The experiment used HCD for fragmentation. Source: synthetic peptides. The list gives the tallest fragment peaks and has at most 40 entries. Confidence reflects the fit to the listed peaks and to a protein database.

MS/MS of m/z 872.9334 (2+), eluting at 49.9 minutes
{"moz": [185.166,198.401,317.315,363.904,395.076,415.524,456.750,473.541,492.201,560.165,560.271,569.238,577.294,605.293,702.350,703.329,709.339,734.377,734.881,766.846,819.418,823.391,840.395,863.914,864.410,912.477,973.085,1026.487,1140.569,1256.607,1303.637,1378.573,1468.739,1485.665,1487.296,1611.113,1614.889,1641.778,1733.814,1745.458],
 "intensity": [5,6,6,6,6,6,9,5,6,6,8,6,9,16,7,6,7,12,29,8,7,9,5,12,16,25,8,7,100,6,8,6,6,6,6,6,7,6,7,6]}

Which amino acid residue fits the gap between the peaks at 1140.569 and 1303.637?
Between the peaks lies a gap of 163.068, matching tyrosine (Y), for which the residue mass is 163.063.

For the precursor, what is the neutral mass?
1743.852 Da [(m/z − 1.00728) × 2].

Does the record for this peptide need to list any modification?
Negative.

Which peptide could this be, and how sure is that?
VLDNYPMPIGHFWR, near certain, 99%

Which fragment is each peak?
mz,ion
912.477,y7
456.750,y7^2+
1140.569,y9
1303.637,y10
709.339,y11^2+
766.846,y12^2+
823.391,y13^2+
605.293,b5
702.350,b6
1026.487,b9-NH3
185.166,a2
577.294,a5
863.914,precursor-H2O^2+
864.410,precursor-NH3^2+

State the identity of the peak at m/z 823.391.
m/z 823.391 = y13^2+; the last 13 residues (LDNYPMPIGHFWR), charge 2+.

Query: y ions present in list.
y7, y9, y10, y11, y12 and y13.

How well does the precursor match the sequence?
Theory gives m/z 872.9350; the error is then -1.9 ppm.